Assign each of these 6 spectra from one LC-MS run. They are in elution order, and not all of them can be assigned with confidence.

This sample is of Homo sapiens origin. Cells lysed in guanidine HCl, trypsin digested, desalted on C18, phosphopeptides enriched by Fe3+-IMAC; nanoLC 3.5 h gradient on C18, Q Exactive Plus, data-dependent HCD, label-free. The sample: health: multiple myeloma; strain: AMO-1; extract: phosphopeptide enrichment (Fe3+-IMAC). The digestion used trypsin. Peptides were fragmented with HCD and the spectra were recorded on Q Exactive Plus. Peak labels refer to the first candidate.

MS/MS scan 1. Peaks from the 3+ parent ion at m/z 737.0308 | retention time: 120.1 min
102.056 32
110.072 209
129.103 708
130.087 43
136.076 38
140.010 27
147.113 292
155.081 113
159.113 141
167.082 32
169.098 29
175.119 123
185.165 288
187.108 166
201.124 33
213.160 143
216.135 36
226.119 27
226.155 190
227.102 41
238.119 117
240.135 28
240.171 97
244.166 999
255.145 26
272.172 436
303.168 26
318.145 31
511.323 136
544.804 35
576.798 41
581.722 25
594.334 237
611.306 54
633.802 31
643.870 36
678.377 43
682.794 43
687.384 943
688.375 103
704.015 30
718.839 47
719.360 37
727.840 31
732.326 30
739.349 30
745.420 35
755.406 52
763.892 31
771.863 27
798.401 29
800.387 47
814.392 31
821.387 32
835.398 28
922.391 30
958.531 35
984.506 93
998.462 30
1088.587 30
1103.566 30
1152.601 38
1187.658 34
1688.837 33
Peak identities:
244.166,y2
129.103,y1-H2O
147.113,y1
185.165,a2
110.072,immonium H
226.155,y2-H2O
213.160,b2
511.323,y5
800.387,b16-H3PO4++
130.087,y1-NH3
682.794,b13++
136.076,immonium Y
745.420,y7
958.531,y9
102.056,immonium E
633.802,b13-H3PO4++
318.145,YPG internal
732.326,b14++
998.462,y19++
798.401,y16-H3PO4++
303.168,SSK internal
Putative peptide: VLSSKS[+79.9663]SEGSAHNVAYPGIPK selected as M+1 (tentative); or VLSSKSSEGS[+79.9663]AHNVAYPGIPK selected as M+1 (speculative); or VLSSKSS[+79.9663]EGSAHNVAYPGIPK selected as M+1 (speculative); or VLS[+79.9663]SKSSEGSAHNVAYPGIPK selected as M+1 (speculative)
The doubt is over which residue is modified.

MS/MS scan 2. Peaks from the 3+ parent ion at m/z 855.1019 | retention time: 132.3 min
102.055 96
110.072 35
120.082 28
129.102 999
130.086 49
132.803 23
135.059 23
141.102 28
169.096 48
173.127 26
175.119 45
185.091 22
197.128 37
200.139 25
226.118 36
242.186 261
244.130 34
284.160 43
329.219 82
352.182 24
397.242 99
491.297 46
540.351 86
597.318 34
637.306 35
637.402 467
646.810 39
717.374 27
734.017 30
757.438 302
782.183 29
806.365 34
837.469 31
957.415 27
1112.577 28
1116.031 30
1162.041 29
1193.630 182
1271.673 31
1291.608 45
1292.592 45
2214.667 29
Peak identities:
129.102,y1-H2O
637.402,y6
242.186,b2
1193.630,y12-H3PO4
397.242,SPVL internal
102.055,immonium E
540.351,y5
329.219,b3
130.086,y1-NH3
491.297,PPPAK internal
1291.608,y12
284.160,SPV internal
637.306,y12-H2O++
597.318,y12-H3PO4++
1271.673,b12
837.469,y8-H3PO4
Putative peptide: LKSPVLSNTTTEPASTMS[+79.9663]PPPAKK selected as M+1 (fair)

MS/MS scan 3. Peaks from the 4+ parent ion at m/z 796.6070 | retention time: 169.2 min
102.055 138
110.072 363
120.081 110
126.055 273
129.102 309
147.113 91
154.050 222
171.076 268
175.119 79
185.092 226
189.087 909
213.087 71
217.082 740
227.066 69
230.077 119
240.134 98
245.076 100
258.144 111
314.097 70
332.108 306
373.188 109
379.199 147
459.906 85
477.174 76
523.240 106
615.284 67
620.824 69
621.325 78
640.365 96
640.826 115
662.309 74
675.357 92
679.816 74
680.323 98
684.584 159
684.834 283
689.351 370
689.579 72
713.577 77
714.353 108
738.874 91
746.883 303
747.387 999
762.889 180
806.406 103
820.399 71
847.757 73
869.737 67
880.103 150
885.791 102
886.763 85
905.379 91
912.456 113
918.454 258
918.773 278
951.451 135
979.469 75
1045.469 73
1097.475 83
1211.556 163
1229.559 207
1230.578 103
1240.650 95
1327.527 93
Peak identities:
189.087,a2
217.082,b2
110.072,immonium H
129.102,y1-H2O
332.108,b3
1229.559,y11-H3PO4
102.055,immonium E
258.144,y2-H2O
120.081,immonium F
523.240,y9-H3PO4++
147.113,y1
713.577,y24++++
477.174,PPTT[+79.9663] internal
1045.469,y9-H3PO4
314.097,b3-H2O
615.284,y11-H3PO4++
Putative peptide: SEDPPTT[+79.9663]PIRGNLLHFPSS[+79.9663]QGEEEKEK selected as M+1 (tentative); or SEDPPT[+79.9663]TPIRGNLLHFPSS[+79.9663]QGEEEKEK selected as M+1 (speculative); or SEDPPTT[+79.9663]PIRGNLLHFPS[+79.9663]SQGEEEKEK selected as M+1 (speculative)
The doubt is over which residue is modified.

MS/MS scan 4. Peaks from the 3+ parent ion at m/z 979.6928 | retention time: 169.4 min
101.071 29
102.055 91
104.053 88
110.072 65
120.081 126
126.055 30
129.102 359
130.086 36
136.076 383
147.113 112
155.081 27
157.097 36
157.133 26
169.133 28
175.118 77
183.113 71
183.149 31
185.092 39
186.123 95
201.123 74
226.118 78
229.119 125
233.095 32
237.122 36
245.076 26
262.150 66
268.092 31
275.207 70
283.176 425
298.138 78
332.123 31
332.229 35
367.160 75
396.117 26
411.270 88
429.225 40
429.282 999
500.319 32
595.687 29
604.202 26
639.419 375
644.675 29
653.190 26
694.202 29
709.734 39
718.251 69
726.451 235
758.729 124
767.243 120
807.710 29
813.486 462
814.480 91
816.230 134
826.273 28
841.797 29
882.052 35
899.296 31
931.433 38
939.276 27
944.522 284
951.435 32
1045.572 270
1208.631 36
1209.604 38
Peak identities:
429.282,y4
813.486,y8
283.176,PGK internal
136.076,immonium Y
639.419,y6
129.102,y1-H2O
944.522,y9
1045.572,y10
726.451,y7
816.230,b13-H3PO4++
229.119,b2
147.113,y1
186.123,GK internal
102.055,immonium E
411.270,y4-H2O
104.053,immonium M
298.138,b3-H3PO4
201.123,a2
275.207,y2
110.072,immonium H
185.092,SP internal
1208.631,y11
157.097,SP-CO internal
130.086,y1-NH3
332.229,y3
951.435,y17-H3PO4++
233.095,TM internal
807.710,b12++
694.202,b11-H3PO4++
155.081,PG internal
396.117,b3
245.076,ED internal
Putative peptide: LDS[+79.9663]S[+79.9663]EMDHS[+79.9663]ENEDYTMSSPLPGKK (firm)

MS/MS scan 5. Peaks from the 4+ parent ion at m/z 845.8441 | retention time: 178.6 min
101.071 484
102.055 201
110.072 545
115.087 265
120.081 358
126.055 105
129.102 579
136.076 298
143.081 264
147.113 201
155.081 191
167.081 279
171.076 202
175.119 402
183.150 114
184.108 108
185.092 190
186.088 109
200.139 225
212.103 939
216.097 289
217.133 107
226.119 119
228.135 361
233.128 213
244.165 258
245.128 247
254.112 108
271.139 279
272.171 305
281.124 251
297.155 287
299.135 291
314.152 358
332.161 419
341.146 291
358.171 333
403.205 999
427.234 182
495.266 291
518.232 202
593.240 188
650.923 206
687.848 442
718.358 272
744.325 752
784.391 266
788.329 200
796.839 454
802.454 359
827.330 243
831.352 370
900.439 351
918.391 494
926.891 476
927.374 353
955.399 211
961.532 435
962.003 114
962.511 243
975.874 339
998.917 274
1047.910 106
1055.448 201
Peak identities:
403.205,y5
744.325,y8
110.072,immonium H
918.391,y10
101.071,immonium Q
332.161,SPF internal
175.119,y1
831.352,y9
120.081,immonium F
314.152,SPF-H2O internal
975.874,y19-H3PO4++
358.171,b4
136.076,immonium Y
299.135,PNS internal
341.146,b4-NH3
271.139,b3
784.391,b8-H2O
115.087,a2
143.081,b2
281.124,PNS-H2O internal
518.232,y6
1055.448,y11
102.055,immonium E
254.112,b3-NH3
1047.910,y21-H3PO4++
Putative peptide: AAQSPFSIPNSSSGPYGS[+79.9663]QDS[+79.9663]VHSSPEDGGGGR selected as M+1 (speculative); or AAQSPFSIPNSSSGPY[+79.9663]GS[+79.9663]QDSVHSSPEDGGGGR selected as M+1 (speculative); or AAQSPFSIPNSSS[+79.9663]GPYGS[+79.9663]QDSVHSSPEDGGGGR selected as M+1 (speculative); or AAQSPFSIPNSSSGPY[+79.9663]GSQDS[+79.9663]VHSSPEDGGGGR selected as M+1 (speculative)
The doubt is over which residue is modified.

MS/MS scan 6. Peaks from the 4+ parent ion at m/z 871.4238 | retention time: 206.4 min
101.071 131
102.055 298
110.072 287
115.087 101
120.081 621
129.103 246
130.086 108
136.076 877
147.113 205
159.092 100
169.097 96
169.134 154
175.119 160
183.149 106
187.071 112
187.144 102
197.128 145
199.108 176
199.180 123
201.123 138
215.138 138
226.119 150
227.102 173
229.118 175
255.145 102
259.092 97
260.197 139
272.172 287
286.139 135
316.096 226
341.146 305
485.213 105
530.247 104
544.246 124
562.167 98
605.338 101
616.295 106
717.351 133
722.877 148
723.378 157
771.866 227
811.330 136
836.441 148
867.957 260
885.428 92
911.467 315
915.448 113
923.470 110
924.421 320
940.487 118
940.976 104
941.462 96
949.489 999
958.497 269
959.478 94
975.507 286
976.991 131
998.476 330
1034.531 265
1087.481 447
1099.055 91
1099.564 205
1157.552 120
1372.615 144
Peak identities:
949.489,y16-H3PO4++
136.076,immonium Y
120.081,immonium F
1087.481,b9
998.476,y16++
924.421,b8
341.146,PEN internal
102.055,immonium E
110.072,immonium H
272.172,y2
975.507,y8
1034.531,y18-H3PO4++
771.866,y12++
1099.564,y19-H3PO4++ isotope
199.108,PE-CO internal
229.118,DL internal
227.102,PE internal
175.119,y1
723.378,y12-H3PO4++ isotope
722.877,y12-H3PO4++
836.441,y14-H3PO4++
1372.615,b12
201.123,DL-CO internal
811.330,b7
286.139,VEG internal
544.246,b9++
187.071,EG internal
485.213,b4
255.145,y2-NH3
605.338,y5
159.092,immonium W
885.428,y14++
1099.055,y19-H3PO4++
Putative peptide: FEAHPNDLYVEGLPENIPFRS[+79.9663]PSWYGIPR selected as M+2 (good)